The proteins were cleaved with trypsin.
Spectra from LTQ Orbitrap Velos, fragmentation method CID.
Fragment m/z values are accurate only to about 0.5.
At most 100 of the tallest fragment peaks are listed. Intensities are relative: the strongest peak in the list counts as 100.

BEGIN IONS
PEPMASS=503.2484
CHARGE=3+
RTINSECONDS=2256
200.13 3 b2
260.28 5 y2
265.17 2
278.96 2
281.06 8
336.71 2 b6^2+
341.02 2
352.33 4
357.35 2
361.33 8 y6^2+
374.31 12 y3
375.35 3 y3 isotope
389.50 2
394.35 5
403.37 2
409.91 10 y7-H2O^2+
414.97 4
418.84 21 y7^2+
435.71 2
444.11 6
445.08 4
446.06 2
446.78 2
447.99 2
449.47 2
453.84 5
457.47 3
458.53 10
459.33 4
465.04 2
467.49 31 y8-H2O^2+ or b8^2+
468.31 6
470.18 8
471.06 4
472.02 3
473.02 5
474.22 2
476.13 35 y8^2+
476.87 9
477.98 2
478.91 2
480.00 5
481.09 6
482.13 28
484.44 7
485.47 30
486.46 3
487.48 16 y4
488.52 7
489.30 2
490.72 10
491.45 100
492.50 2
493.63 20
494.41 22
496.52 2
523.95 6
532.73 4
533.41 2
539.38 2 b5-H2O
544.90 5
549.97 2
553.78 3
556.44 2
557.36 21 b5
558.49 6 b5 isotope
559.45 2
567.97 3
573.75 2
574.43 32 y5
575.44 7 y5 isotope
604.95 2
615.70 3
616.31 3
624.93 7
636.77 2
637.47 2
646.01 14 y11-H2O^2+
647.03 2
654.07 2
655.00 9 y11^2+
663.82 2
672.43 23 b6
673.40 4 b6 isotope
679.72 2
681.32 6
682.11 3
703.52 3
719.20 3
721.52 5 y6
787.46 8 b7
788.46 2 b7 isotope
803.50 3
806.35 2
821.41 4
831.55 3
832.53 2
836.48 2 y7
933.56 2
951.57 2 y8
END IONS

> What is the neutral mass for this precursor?
Using (m/z − 1.00728) × 3, the mass is 1506.723 Da.

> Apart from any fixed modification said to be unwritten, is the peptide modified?
Yes; oxidation on M8.

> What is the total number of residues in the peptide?
Length: 13 residues.

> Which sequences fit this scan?
AKDEIDDM(ox)SINLK 99%